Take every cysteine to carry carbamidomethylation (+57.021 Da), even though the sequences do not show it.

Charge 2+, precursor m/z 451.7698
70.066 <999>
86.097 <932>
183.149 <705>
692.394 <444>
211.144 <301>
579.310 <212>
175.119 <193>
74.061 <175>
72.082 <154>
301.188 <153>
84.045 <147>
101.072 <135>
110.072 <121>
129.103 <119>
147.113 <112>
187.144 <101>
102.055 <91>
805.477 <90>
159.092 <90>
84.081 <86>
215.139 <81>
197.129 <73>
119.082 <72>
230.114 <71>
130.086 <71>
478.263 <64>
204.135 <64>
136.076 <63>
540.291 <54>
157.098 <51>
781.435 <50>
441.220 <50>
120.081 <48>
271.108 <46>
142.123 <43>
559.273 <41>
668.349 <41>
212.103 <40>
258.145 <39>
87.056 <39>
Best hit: PIITTTTR
Estimated confidence: almost certain
Modifications: none
Formula: C39H71N11O13
Calculated monoisotopic mass: 901.5233 Da
Error: +2.0 ppm
Bonds covered: 5 of 7
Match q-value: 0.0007
Measured neutral mass: 901.525 Da
What each peak is: 70.066: immonium P | 74.061: immonium T | 86.097: immonium L/I | 175.119: y1 | 183.149: a2 | 211.144: b2 | 478.263: y4 | 579.310: y5 | 692.394: y6 | 805.477: y7
Apparently also in the isolation window: LTQTQLQVHER, 3+, precursor 451.58. Ions: 215.139: b2 | 441.220: y3 | 540.291: y4 | 668.349: y5 | 781.435: y6

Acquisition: Proteolysis was carried out with trypsin. Method used for fragmentation: HCD.